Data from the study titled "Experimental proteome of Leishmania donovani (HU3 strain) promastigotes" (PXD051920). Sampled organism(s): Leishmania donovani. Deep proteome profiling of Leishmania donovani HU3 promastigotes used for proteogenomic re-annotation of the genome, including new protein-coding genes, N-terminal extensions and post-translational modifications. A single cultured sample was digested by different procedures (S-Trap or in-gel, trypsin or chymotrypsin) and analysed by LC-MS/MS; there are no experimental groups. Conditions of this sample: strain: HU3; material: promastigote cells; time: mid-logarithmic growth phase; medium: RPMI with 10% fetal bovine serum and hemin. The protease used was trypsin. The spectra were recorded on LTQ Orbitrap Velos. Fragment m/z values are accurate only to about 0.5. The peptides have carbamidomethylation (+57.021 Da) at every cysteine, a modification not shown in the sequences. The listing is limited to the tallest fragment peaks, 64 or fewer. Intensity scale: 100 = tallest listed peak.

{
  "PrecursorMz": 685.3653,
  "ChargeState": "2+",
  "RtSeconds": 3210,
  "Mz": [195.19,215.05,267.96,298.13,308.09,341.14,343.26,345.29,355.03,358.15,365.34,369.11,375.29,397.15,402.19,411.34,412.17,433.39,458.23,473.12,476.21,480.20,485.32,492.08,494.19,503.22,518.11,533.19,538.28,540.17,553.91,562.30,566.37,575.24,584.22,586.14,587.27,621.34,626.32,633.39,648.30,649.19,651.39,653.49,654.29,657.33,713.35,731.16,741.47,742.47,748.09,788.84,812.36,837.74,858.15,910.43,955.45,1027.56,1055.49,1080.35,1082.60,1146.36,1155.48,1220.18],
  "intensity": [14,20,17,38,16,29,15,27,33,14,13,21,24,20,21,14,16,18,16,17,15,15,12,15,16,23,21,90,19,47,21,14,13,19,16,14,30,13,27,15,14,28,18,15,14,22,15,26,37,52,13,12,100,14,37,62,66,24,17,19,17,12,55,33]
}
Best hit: TIEAE(me)AAHGTVTR
Confidence in the match: favoured
Lower-ranked matches: TIE(me)AEAAHGTVTR, outside chance
Too few site-determining ions to place the modification firmly.
Neutral mass: 1368.716 Da
Peak identities (first sequence): 215.05 b2+; 358.15 y3-NH3+; 375.29 y3+; 397.15 b4-H2O+; 458.23 y4-H2O+; 476.21 y4+; 533.19 y5+; 540.17 b5-H2O+; 741.47 y7+; 812.36 y8+; 955.45 y9+; 1155.48 y11+